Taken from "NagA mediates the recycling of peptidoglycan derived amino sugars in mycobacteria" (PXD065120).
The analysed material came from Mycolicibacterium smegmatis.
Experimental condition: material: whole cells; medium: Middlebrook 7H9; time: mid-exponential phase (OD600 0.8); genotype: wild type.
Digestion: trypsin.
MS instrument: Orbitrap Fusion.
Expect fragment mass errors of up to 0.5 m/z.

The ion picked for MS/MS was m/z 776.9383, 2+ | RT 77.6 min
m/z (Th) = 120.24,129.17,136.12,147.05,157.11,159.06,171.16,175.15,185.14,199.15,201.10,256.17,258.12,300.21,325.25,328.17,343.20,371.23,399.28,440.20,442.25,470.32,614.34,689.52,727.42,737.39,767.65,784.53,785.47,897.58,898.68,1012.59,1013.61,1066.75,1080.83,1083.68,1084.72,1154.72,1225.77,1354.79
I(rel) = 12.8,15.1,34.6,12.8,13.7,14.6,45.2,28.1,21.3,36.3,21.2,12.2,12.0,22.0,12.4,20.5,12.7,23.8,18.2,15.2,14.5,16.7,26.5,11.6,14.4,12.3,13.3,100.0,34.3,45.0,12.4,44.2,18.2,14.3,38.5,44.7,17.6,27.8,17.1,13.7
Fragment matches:
- y1 +R, 175.15
- y8, 784.53
- y9 +L, 897.58
- y10 +D, 1012.59
- y11 +A, 1083.68
- y12 +A, 1154.72
- y13 +A, 1225.77
- y14 +E, 1354.79
- y15++ +V, 727.42
- b2 +VV, 199.15
- b3 +E, 328.17
- b4 +A, 399.28
- b5 +A, 470.32
- y1-H2O, 157.11
- a2, 171.16
- a3, 300.21
- a4, 371.23
- a5, 442.25
- y8 isotope, 785.47
- y9 isotope, 898.68
- y10 isotope, 1013.61
- y11 isotope, 1084.72
Leading candidate: VVEAAADLPAALVSAR [firm]
Modifications: none | Chemical formula: C68H117N19O22 | Theoretical neutral mass: 1551.8621 Da | Error: -0.0 ppm | Matched intensity: 67% | Cleavages seen: 9 of 15 | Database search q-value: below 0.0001